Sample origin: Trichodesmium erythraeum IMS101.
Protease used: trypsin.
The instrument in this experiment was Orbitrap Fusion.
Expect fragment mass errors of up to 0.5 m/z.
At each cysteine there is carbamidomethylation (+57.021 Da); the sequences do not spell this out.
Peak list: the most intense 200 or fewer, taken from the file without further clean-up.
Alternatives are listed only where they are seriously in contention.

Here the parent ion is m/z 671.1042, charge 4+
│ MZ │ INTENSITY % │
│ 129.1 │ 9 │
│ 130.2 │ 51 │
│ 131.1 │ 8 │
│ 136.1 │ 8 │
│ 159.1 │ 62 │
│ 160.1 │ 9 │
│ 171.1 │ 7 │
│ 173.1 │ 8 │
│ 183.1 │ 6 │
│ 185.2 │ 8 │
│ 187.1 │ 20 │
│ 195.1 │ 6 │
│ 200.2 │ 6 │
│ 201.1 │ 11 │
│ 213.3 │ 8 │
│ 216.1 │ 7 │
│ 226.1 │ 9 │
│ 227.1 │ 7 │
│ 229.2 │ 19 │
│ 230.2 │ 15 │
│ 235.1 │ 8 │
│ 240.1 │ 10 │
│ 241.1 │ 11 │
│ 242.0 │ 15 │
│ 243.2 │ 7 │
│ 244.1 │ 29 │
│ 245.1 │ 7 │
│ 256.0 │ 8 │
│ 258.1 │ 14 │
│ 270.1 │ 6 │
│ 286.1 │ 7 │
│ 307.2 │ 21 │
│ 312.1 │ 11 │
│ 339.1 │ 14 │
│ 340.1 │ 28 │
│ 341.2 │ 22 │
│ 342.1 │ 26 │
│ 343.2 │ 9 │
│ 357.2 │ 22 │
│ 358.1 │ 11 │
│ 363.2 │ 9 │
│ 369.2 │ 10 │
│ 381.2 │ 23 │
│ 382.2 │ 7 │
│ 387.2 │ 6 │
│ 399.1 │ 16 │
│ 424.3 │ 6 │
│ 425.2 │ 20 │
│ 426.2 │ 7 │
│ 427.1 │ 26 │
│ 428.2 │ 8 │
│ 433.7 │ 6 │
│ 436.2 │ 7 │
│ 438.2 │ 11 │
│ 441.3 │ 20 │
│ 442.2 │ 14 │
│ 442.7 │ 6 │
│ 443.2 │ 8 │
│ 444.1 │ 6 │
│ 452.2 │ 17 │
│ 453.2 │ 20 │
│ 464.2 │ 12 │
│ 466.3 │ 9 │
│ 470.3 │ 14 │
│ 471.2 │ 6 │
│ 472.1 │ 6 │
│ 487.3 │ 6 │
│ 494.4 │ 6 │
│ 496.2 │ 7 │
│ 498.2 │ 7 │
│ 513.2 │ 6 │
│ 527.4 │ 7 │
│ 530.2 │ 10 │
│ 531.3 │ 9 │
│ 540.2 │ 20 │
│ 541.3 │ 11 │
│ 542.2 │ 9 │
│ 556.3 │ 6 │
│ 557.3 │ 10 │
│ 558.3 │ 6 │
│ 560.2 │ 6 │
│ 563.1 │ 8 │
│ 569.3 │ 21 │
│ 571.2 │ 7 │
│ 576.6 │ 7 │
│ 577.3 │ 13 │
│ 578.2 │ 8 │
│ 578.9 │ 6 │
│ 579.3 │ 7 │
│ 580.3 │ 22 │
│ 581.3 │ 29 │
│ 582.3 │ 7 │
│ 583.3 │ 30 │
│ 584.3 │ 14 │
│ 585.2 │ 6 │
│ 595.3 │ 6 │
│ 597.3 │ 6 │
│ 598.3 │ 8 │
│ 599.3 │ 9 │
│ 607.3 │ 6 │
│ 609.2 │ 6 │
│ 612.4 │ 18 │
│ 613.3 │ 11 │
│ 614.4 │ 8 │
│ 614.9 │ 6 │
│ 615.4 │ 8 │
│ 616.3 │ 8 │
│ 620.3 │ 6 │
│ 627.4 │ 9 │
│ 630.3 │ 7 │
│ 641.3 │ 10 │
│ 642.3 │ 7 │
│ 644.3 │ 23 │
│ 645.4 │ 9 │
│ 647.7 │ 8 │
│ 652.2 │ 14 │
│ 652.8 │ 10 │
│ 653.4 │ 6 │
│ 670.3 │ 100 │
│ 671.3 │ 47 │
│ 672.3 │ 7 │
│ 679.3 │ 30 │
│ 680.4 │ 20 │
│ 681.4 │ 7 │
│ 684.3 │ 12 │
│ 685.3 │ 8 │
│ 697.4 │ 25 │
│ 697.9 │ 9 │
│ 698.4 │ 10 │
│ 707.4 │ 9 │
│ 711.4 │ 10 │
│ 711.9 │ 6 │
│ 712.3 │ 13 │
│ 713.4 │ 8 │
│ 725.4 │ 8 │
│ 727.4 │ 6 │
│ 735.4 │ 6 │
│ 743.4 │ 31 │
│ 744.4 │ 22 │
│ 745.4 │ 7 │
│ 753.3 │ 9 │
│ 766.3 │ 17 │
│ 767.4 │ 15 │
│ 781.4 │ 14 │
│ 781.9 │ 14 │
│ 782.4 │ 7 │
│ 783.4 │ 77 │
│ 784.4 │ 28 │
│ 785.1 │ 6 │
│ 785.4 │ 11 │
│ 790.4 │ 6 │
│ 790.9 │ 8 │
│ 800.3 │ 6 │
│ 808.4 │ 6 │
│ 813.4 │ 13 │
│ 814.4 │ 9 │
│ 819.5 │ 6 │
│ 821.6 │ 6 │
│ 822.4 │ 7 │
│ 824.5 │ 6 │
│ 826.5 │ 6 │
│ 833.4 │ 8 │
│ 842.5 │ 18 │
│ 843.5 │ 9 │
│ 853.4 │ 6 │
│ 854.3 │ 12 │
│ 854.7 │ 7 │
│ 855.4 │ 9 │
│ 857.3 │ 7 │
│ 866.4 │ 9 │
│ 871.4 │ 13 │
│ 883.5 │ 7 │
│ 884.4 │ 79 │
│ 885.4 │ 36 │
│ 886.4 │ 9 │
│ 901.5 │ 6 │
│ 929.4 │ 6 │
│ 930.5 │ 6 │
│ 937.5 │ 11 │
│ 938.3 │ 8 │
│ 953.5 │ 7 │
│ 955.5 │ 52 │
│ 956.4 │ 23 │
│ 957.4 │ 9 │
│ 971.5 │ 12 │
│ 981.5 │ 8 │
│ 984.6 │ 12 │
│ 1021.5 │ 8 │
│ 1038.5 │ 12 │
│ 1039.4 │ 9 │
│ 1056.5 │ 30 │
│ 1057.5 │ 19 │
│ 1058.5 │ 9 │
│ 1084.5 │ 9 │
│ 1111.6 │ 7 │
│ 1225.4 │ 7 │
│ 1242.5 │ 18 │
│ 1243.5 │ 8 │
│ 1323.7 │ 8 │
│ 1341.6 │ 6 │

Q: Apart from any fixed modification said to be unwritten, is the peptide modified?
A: Modifications to report: none.

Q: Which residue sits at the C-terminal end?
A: Lysine, i.e. K.

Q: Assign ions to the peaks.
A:
y2 +PK: 244.1
y3 +H: 381.2
y4 +D: 496.2
y5 +S: 583.3
y7 +LS: 783.4
y8 +T: 884.4
y8++: 442.7
y9 +A: 955.5
y10 +T: 1056.5
y11 +W: 1242.5
y12 +V: 1341.6
b2 +QE: 258.1
b3 +V: 357.2
b4 +I: 470.3
b5 +Q: 598.3
b6 +V: 697.4
b8 +SS: 871.4
y1-H2O: 129.1
y2-H2O: 226.1
y3-H2O: 363.2
y6-H2O: 652.2
y8-H2O: 866.4
y9-H2O: 937.5
y10-H2O: 1038.5
b2-H2O: 240.1
b2-NH3: 241.1
b3-H2O: 339.1
b3-NH3: 340.1
b4-H2O: 452.2
b4-NH3: 453.2
b5-H2O: 580.3
b5-NH3: 581.3
b6-H2O: 679.3
b8-H2O: 853.4
b7-H2O or y7-NH3: 766.3
imm(W): 159.1
y3 M+1: 382.2
b4 M+1: 471.2
b5-NH3 M+1: 582.3
y5 M+1: 584.3
y8 M+1: 885.4
y9-H2O M+1: 938.3
y9 M+1: 956.4
y10 M+1: 1057.5
y11 M+1: 1243.5

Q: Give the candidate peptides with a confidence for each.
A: QEVIQVSSKPMIVWTATLSSDHPK [99%]

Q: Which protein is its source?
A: Uncharacterized protein (Tery_2900, Q110K6), residues 79 to 102.

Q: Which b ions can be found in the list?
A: b2, b3, b4, b5, b6 and b8.

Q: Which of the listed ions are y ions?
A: y2, y3, y4, y5, y7, y8, y9, y10, y11 and y12.